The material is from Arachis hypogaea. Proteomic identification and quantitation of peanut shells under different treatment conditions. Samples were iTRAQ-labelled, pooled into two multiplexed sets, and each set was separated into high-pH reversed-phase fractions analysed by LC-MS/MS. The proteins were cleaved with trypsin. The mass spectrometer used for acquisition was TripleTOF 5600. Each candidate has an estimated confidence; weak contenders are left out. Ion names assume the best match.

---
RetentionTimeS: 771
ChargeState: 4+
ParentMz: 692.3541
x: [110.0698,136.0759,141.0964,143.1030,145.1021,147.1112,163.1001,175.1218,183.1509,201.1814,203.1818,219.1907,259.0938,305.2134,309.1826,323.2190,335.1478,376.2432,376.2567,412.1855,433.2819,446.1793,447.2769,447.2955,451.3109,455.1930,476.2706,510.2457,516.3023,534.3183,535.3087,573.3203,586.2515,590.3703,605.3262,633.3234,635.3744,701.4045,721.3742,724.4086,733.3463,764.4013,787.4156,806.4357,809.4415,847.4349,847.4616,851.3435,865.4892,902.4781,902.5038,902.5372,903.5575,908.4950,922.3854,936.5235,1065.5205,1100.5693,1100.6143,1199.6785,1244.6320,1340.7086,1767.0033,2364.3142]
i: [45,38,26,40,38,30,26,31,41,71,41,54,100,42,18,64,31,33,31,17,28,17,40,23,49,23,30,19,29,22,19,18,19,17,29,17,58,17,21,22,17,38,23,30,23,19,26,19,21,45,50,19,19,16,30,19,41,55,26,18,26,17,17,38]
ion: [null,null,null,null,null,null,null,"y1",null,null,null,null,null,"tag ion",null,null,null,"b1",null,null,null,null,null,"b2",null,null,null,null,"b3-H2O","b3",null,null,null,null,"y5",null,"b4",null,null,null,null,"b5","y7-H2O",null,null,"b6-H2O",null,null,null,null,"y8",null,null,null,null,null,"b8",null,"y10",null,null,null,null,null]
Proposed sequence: [iTRAQ8plex]-AASTETAENTEQEPTPISETVTR
Certainty: 90%
PTMs: an iTRAQ 8-plex tag on the N-terminus; Chemical formula: C107[13C]7H188N31[15N]O47; Calculated mass: 2765.3510 Da; Share of listed intensity explained: 23%; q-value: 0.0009; Protein: Proton pump-interactor (Ahy_B10g106421, A0A444XAT7); Residues: 1039-1061; Taxon: Arachis hypogaea; Measured neutral mass: 2765.387 Da; Residues whose order the peaks leave open: T6-E8, N9-E13, P14-T15, P16-S18, E19-T22